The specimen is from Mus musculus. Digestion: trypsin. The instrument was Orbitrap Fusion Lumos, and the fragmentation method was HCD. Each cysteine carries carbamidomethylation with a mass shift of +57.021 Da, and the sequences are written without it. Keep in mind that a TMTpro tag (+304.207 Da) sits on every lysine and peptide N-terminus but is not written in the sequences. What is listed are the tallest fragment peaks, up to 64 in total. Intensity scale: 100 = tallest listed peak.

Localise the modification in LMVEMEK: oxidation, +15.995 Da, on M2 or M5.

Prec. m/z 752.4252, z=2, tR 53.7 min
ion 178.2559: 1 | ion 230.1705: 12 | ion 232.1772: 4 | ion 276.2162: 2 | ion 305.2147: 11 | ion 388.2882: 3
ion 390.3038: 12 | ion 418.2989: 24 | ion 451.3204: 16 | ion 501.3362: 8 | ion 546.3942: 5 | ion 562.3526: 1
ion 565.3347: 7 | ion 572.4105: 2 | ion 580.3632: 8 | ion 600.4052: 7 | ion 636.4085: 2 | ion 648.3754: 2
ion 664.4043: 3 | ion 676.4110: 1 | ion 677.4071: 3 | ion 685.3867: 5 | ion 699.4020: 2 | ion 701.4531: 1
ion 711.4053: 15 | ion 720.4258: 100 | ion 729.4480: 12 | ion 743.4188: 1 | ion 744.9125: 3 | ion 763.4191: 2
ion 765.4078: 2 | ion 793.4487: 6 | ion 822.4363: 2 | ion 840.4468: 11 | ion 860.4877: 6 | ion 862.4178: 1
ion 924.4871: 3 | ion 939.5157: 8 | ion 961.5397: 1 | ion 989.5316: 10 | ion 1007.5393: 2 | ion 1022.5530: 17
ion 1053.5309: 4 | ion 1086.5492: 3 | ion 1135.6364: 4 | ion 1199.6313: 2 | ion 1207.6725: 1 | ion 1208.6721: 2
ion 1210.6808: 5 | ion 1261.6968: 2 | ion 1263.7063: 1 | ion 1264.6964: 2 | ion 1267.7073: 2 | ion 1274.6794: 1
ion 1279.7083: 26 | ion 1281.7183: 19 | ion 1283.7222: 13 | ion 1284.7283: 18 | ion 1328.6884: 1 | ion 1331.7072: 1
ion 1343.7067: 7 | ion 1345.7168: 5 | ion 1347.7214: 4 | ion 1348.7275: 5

The site turns out to be M2: LM[Oxidation]VEMEK. Evidence: y3 at 711.4053, y4 at 840.4468 and y5 at 939.5157. Fits M2. Does not fit M5.

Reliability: 99%
Peak assignments: p-CH4SO^2 720.43; b1 418.30; y6-CH4SO 1022.55; y1 451.32; y3 711.41; a1 390.30; b4-CH4SO 729.45; y4 840.45; tag ion 305.21; b6-CH4SO 989.53; y2 580.36; y5 939.52; b2-CH4SO 501.34; b3-CH4SO 600.41; b2 565.33; b4 793.45; b5-CH4SO 860.49; b6 1053.53; b3 664.40; y6 1086.55; b5 924.49; y4-H2O 822.44; a3 636.41; y2-H2O 562.35; p-H2O^2 743.42